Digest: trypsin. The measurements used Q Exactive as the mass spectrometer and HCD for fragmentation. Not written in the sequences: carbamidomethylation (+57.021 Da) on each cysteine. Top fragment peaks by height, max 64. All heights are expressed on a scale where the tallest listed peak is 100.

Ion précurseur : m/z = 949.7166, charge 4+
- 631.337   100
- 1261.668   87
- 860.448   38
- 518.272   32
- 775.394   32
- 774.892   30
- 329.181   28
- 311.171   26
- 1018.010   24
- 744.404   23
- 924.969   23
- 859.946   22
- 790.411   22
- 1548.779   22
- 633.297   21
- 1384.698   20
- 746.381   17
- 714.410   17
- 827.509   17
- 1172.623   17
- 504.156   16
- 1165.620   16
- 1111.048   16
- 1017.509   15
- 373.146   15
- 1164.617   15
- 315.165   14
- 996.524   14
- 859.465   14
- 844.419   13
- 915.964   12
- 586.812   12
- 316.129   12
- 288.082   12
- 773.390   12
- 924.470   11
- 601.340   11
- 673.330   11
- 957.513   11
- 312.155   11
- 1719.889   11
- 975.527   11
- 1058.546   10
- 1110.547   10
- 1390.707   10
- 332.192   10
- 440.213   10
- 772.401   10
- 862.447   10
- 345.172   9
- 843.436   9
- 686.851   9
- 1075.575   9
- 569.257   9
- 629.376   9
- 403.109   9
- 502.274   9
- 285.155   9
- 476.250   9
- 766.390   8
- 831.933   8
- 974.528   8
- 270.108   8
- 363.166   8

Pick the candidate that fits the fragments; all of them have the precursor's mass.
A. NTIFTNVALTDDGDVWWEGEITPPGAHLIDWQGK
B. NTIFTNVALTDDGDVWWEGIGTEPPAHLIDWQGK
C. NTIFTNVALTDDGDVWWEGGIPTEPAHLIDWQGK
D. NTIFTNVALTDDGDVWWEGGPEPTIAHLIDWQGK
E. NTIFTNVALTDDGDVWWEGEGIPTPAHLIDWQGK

Option B: NTIFTNVALTDDGDVWWEGIGTEPPAHLIDWQGK. b and y ions matched to peaks: 15 for A, 21 for B, 16 for C, 15 for D and 16 for E.

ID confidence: 99%
Peak assignments: int(NVA) 285.155, int(DDG) 288.082, b3-H2O 311.171, b3-NH3 312.155, y3-NH3 315.165, int(WE) 316.129, b3 329.181, y3 332.192, int(FTN) 363.166, int(DDGD) 403.109, b4 476.250, y4 518.272, int(PPAHLI) 629.376, y11++ 631.337, y5 633.297, b6-H2O 673.330, y12-H2O++ 686.851, y6 746.381, b7-H2O 772.401, y14++ 774.892, y14++ isotope 775.394, b7 790.411, b8-H2O 843.436, b8-NH3 844.419, y7 859.465, y16++ 859.946, y16++ isotope 860.448, y17++ 924.470, y17++ isotope 924.969, b9 974.528, y8 996.524, y18++ 1017.509, y18++ isotope 1018.010, b10-NH3 1058.546, b10 1075.575, y19++ 1110.547, y19++ isotope 1111.048, y10 1164.617, y10 isotope 1165.620, y11 1261.668, y12 1390.707, y14 1548.779